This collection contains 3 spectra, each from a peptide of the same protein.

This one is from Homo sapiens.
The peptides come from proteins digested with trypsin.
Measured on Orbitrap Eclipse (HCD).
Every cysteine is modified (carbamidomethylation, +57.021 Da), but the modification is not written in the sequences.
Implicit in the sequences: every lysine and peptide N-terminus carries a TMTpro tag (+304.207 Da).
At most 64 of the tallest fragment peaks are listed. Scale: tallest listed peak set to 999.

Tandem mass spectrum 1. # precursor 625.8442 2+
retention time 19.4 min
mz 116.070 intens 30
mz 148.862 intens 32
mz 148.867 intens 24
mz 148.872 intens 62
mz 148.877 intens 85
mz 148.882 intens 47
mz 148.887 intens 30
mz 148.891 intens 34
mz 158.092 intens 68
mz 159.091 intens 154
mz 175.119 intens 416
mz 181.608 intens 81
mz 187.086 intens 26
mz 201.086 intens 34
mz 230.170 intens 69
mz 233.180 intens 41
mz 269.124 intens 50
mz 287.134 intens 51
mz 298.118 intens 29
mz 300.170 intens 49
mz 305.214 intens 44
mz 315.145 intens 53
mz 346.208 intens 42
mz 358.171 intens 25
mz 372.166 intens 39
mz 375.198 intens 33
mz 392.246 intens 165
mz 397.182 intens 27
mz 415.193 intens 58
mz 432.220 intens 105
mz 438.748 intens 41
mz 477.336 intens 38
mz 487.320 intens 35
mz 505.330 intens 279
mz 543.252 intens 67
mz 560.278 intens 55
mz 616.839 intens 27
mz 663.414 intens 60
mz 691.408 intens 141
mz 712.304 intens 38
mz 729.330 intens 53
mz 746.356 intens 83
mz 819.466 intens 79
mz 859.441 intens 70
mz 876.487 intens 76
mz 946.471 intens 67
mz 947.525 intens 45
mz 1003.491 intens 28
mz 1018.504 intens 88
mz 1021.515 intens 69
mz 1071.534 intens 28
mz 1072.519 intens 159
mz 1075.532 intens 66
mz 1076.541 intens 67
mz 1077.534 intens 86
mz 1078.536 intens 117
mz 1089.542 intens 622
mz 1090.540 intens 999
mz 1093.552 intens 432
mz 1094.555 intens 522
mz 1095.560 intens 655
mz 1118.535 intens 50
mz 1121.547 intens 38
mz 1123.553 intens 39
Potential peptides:
1. SLWQGAER (0.99)
Fragment ions:
| m/z | ion |
|---|---|
| 158.092 | y1-NH3 |
| 159.091 | Imm-W |
| 175.119 | y1 |
| 287.134 | y2-NH3 |
| 305.214 | intact tag |
| 358.171 | y3-NH3 |
| 372.166 | internal-WQG |
| 375.198 | y3 |
| 392.246 | b1 |
| 415.193 | y4-NH3 |
| 432.220 | y4 |
| 477.336 | a2 |
| 487.320 | b2-H2O |
| 505.330 | b2 |
| 543.252 | y5-NH3 |
| 560.278 | y5 |
| 616.839 | precursor-H2O(2+) |
| 663.414 | a3 |
| 691.408 | b3 |
| 729.330 | y6-NH3 |
| 746.356 | y6 |
| 819.466 | b4 |
| 859.441 | y7 |
| 876.487 | b5 |
| 947.525 | b6 |

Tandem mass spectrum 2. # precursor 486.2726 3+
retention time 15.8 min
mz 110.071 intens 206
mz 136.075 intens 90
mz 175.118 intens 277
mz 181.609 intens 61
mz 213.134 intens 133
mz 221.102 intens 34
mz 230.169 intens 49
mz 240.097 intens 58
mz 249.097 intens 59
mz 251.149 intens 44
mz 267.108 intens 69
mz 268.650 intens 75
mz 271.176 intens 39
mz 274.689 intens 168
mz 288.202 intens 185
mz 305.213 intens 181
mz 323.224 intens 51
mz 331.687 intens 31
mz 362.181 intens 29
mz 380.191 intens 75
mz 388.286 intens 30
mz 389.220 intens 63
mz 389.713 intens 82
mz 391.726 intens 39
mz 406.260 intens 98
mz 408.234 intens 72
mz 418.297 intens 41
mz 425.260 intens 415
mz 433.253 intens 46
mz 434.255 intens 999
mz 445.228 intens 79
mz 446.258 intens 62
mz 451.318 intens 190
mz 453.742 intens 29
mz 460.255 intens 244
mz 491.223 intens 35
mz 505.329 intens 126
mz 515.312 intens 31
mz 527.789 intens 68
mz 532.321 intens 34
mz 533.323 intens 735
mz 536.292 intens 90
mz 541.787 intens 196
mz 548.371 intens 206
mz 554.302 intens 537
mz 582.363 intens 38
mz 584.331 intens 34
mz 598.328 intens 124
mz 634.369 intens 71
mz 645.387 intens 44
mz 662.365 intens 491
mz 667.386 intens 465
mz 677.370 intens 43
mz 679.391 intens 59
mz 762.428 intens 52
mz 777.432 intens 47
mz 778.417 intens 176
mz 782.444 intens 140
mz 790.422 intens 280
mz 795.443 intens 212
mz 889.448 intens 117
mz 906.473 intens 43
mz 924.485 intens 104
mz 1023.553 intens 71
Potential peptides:
1. EVEQLEHLR (0.99)
Fragment ions:
| m/z | ion |
|---|---|
| 110.071 | Imm-H |
| 175.118 | y1 |
| 213.134 | y3(2+) |
| 249.097 | internal-EH-H2O |
| 251.149 | internal-HL |
| 267.108 | internal-EH |
| 268.650 | y4-H2O(2+) |
| 271.176 | y2-NH3 |
| 288.202 | y2 |
| 305.213 | intact tag |
| 362.181 | internal-LEH-H2O |
| 380.191 | internal-LEH |
| 389.220 | y6-H2O(2+) |
| 389.713 | y6-NH3(2+) |
| 406.260 | a1 |
| 408.234 | y3-NH3 |
| 425.260 | y3 |
| 434.255 | b1 |
| 453.742 | y7-H2O(2+) |
| 505.329 | a2 |
| 515.312 | b2-H2O |
| 533.323 | b2 |
| 536.292 | y4-H2O |
| 554.302 | y4 |
| 634.369 | a3 |
| 662.365 | b3 |
| 667.386 | y5 |
| 762.428 | a4 |
| 777.432 | y6-H2O |
| 778.417 | y6-NH3 |
| 790.422 | b4 |
| 795.443 | y6 |
| 906.473 | y7-H2O |
| 924.485 | y7 |
| 1023.553 | y8 |

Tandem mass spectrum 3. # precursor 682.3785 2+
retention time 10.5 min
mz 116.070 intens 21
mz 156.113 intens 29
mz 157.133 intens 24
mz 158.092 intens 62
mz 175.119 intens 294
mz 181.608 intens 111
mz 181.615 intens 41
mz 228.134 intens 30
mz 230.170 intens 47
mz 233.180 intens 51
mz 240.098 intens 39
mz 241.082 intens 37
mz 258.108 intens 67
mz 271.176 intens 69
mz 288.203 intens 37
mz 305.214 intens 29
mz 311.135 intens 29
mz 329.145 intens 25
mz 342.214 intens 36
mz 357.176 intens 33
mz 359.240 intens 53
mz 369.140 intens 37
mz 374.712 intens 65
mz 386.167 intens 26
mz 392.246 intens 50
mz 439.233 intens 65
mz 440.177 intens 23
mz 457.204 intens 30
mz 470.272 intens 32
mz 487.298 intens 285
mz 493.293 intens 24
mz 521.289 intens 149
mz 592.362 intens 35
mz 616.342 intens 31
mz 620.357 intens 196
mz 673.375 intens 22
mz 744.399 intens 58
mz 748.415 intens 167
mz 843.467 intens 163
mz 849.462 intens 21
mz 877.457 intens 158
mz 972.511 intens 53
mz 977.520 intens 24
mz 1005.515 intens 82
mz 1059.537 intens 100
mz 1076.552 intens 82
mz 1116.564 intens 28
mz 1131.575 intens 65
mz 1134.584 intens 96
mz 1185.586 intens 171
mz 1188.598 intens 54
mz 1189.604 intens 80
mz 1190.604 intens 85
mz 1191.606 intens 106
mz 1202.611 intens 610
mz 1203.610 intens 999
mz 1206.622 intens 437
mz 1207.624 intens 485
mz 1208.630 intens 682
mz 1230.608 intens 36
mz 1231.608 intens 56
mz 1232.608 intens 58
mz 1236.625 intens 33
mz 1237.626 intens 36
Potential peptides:
1. SEVQEQAIR (0.99)
Fragment ions:
| m/z | ion |
|---|---|
| 158.092 | y1-NH3 |
| 175.119 | y1 |
| 271.176 | y2-NH3 |
| 288.203 | y2 |
| 305.214 | intact tag |
| 311.135 | internal-EQA-H2O |
| 329.145 | internal-EQA |
| 342.214 | y3-NH3 |
| 357.176 | internal-EVQ |
| 359.240 | y3 |
| 386.167 | internal-QEQ |
| 392.246 | b1 |
| 457.204 | internal-QEQA |
| 470.272 | y4-NH3 |
| 487.298 | y4 |
| 493.293 | a2 |
| 521.289 | b2 |
| 592.362 | a3 |
| 616.342 | y5 |
| 620.357 | b3 |
| 673.375 | precursor-H2O(2+) |
| 744.399 | y6 |
| 748.415 | b4 |
| 843.467 | y7 |
| 849.462 | a5 |
| 877.457 | b5 |
| 972.511 | y8 |
| 977.520 | a6 |
| 1005.515 | b6 |
| 1076.552 | b7 |

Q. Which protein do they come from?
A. Coiled-coil domain-containing glutamate-rich protein 2 (CCER2, I3L3R5).

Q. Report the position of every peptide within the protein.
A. SEVQEQAIR (115-123), SLWQGAER (196-203), EVEQLEHLR (240-248).

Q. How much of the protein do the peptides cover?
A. 26 of 266 residues (10%).